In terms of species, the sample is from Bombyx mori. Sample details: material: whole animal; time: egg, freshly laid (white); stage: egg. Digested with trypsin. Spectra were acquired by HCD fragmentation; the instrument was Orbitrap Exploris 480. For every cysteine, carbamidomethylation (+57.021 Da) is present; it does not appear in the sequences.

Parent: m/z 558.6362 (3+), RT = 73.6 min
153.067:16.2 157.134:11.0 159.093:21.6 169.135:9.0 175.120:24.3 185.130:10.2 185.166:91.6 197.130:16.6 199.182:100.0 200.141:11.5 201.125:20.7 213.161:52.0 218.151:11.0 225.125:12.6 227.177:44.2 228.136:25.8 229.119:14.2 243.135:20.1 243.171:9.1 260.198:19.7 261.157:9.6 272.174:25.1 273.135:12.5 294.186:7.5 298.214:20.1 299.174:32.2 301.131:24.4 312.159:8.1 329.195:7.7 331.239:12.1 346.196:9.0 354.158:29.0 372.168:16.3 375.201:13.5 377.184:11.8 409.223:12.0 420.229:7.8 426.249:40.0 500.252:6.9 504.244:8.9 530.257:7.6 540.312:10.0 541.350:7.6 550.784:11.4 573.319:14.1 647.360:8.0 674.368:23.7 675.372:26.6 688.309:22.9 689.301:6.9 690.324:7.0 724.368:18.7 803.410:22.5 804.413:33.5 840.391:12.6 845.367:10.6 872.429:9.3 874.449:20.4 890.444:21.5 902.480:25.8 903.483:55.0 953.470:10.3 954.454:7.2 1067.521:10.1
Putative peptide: LLIDRDPDGAINYAK
Reliability: weak
Precursor neutral mass: 1672.887 Da
Peaks accounted for: 199.182: a2; 200.141: y2-H2O; 201.125: y2-NH3; 218.151: y2; 227.177: b2; 724.368: y13^2+